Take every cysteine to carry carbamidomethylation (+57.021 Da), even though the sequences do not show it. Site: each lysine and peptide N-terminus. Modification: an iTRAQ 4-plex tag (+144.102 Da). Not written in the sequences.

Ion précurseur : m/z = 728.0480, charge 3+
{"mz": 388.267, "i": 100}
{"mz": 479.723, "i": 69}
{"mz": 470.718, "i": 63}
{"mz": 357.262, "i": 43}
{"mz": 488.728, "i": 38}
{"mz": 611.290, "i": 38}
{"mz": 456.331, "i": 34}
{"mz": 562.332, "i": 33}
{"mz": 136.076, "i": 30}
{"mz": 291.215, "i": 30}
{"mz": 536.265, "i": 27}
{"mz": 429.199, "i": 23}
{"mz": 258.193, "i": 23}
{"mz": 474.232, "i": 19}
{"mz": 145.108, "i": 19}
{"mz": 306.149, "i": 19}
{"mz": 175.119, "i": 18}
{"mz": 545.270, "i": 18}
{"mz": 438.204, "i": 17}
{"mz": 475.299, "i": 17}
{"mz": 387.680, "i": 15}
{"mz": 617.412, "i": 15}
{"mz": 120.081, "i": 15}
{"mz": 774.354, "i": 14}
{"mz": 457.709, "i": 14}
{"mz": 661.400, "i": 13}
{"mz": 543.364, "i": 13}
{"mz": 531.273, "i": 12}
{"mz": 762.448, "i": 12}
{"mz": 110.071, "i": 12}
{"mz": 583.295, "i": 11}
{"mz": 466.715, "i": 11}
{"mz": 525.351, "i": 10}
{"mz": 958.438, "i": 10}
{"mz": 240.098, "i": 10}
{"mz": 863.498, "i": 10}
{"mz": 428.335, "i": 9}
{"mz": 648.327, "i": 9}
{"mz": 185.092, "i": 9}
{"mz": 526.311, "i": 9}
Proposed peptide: EAEHYTTLVMTTVSSPK (confident)
Formula: C90[13C]6H156N22[15N]2O31S; Monoisotopic mass: 2181.1231 Da; Bonds covered: 13 of 16; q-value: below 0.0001; Protein match: Leucine rich repeat containing 37A (Lrrc37a, B1AWG4); Protein positions: 1681-1697; Measured neutral mass: 2181.122 Da
Fragment assignments:
y2	388.27
b7-H2O++	479.72
b7++	488.73
b4	611.29
y4	562.33
imm Y	136.08
y1	291.22
b8-H2O++	536.27
b6-H2O++	429.20
b3	474.23
whole tag	145.11
b4++	306.15
b8++	545.27
b6++	438.20
y3	475.30
b5++	387.68
b5	774.35
y5	661.40
y6	762.45
imm H	110.07
a4	583.30
b7-H2O	958.44
y7	863.50
internal SP	185.09

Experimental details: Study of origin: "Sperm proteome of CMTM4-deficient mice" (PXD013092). Source species: Mus musculus. The sample: material: sperm; itraq mix: Cmtm4 knockout and wild type. Digested with trypsin. Instrument | Q Exactive.